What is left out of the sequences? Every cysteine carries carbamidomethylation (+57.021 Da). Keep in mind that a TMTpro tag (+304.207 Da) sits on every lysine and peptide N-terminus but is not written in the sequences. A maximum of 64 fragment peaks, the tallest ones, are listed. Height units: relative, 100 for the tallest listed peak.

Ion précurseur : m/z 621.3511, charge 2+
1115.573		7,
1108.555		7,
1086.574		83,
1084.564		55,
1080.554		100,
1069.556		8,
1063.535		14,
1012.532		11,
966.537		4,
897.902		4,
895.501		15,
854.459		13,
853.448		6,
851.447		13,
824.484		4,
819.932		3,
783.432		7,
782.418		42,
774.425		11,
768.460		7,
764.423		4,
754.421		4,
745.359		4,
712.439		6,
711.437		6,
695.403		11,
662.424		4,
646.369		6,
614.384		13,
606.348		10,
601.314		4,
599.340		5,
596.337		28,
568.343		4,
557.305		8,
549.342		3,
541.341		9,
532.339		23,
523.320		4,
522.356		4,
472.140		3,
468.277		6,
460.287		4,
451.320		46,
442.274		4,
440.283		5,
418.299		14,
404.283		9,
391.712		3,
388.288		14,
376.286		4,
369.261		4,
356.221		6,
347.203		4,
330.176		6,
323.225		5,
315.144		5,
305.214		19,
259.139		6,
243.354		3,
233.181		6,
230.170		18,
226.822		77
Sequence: YGAWLATR - secure
Mods: only the fixed ones; Formula: C52[13C]7H89N13[15N]2O14; Explained intensity: 20%; Bond coverage: 5 of 7; Order not fixed by the main ion series: G2-A3, T7-R8
Interpreted peaks:
mz,ion
782.418,b4
596.337,b3
305.214,intact tag
895.501,b5
774.425,y7
468.277,b1
646.369,y5
259.139,y2-NH3
330.176,y3-NH3
440.283,a1
460.287,y4
347.203,y3
568.343,a3
442.274,y4-H2O
754.421,a4
966.537,b6

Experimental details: Peptides were produced with trypsin as the protease. Run on Orbitrap Fusion Lumos.